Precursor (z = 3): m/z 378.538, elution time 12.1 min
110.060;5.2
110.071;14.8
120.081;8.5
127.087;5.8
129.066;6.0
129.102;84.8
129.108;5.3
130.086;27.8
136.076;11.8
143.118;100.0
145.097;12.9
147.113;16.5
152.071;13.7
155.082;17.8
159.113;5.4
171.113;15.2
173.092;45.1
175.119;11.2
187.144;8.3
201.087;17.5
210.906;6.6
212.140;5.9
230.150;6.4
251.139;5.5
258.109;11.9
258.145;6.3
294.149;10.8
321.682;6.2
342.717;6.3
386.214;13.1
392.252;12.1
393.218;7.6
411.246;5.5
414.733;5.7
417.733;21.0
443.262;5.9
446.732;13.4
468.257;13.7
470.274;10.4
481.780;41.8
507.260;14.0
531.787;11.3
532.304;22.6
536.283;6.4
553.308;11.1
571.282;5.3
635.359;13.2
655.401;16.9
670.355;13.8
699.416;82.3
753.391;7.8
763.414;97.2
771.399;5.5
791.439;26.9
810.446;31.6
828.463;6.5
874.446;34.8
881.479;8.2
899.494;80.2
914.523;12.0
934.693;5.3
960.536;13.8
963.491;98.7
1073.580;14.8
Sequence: AVAEGAKNVM[+15.9949]K [99%]
Chemical formula: C47H84N14O16S | Theoretical neutral mass: 1132.5910 Da | Bond coverage: 9 of 10 | Order taken from the database: G5-A6
Identified fragments:
129.102  y1-H2O
130.086  y1-NH3
143.118  a2
147.113  y1
171.113  b2
230.150  y2-CH4SO
258.109  internal AEG
294.149  y2
393.218  y3
414.733  y8-CH4SO^2
443.262  y4-CH4SO
446.732  y8^2
507.260  y4
531.787  y10^2
635.359  y5
699.416  y7-CH4SO
763.414  y7
828.463  y8-CH4SO
874.446  y8-H2O
899.494  y9-CH4SO
963.491  y9

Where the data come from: Derived from Homo sapiens. Sample details: material: primary tumor tissue (colon); clinical group: colorectal adenocarcinoma; extract: HLA class I peptides (W6/32 immunoprecipitation). Peptides analyzed as is, no protease digest. Mass spectrometer used: Orbitrap Ascend.